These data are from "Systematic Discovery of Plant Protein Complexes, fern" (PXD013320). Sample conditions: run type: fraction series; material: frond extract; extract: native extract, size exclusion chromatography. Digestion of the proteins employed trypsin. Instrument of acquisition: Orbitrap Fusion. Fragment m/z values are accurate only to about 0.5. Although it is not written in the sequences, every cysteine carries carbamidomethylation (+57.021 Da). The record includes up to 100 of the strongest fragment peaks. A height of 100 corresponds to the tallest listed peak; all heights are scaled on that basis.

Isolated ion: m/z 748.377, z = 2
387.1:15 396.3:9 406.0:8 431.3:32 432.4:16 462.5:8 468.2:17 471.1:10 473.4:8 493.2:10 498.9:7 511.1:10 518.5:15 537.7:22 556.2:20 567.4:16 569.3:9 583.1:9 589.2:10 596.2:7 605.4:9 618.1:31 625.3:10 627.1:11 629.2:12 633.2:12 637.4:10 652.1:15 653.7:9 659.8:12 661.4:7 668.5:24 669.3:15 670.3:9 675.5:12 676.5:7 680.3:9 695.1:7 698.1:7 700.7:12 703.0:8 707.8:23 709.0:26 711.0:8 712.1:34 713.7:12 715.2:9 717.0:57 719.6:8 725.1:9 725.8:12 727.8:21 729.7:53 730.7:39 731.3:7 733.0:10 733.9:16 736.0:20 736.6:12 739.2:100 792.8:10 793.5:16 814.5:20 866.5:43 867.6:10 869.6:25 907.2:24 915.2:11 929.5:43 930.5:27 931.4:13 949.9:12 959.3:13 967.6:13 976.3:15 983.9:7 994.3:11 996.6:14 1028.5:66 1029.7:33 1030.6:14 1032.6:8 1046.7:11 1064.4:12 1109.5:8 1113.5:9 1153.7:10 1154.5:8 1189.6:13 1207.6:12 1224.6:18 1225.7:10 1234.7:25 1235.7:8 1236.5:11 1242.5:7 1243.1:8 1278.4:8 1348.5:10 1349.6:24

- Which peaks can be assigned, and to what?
  569.3 [y_4], 814.5 [y_7], 929.5 [y_8], 1028.5 [y_9], 1242.5 [y_11], 468.2 [b_5], 567.4 [b_6], 1189.6 [b_12], 1349.6 [b_13], 711.0 [y_13-H2O 2+], 739.2 [precursor-H2O 2+], 930.5 [y_8 iso1], 1029.7 [y_9 iso1]

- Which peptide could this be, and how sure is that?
  1. GPVTLVDGSTYVCK (confidence 0.99)